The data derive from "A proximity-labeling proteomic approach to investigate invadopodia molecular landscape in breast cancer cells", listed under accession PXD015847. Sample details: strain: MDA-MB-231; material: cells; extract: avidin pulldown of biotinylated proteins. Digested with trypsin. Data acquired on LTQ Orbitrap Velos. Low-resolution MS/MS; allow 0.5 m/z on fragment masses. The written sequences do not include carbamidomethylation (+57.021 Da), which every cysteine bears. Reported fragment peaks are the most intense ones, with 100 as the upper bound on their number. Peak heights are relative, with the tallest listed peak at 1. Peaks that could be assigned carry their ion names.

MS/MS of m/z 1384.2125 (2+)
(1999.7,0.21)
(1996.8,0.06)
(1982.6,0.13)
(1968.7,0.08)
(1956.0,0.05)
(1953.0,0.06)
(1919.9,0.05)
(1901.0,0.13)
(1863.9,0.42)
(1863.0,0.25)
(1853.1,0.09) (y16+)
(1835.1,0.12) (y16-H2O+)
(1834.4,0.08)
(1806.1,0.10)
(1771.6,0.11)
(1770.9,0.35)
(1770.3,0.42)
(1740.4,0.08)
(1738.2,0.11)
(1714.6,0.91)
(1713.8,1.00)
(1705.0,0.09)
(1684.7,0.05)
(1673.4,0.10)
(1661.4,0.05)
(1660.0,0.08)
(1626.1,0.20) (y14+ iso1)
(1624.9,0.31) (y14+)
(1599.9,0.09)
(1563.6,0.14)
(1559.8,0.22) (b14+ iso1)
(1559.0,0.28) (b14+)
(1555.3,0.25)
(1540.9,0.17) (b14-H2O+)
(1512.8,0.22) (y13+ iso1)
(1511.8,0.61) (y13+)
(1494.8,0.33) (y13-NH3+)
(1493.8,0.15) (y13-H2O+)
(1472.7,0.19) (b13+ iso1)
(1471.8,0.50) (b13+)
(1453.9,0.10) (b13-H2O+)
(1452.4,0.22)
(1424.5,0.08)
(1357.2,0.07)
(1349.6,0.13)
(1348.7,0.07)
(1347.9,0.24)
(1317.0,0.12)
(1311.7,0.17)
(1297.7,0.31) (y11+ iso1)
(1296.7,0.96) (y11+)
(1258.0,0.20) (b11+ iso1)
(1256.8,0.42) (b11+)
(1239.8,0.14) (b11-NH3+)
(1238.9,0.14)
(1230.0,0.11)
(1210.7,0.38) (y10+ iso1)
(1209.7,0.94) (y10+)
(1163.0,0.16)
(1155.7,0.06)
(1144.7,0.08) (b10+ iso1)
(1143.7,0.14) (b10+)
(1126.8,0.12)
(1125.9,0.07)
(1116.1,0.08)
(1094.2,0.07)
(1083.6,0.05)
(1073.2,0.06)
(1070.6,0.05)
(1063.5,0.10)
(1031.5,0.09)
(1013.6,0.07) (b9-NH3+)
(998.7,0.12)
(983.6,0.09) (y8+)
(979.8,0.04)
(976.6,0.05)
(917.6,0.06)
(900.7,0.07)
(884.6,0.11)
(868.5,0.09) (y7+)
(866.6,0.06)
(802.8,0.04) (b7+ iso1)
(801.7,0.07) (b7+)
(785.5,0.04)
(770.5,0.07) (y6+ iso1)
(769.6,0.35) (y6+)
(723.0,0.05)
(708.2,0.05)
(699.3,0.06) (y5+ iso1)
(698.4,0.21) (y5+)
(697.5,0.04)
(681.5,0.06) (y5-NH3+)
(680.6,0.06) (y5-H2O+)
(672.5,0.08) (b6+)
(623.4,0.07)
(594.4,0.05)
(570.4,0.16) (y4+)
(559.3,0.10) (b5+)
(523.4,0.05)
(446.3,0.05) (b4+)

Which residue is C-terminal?
K = lysine.

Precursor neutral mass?
2766.410 Da, the result of (m/z minus 1.00728) times 2.

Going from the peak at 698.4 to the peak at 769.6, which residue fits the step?
The two peaks differ by 71.2; this matches alanine (A), residue mass 71.0.

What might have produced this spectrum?
GIQFLIENDLLQSSPEDVAQFLYK (prob. 0.98)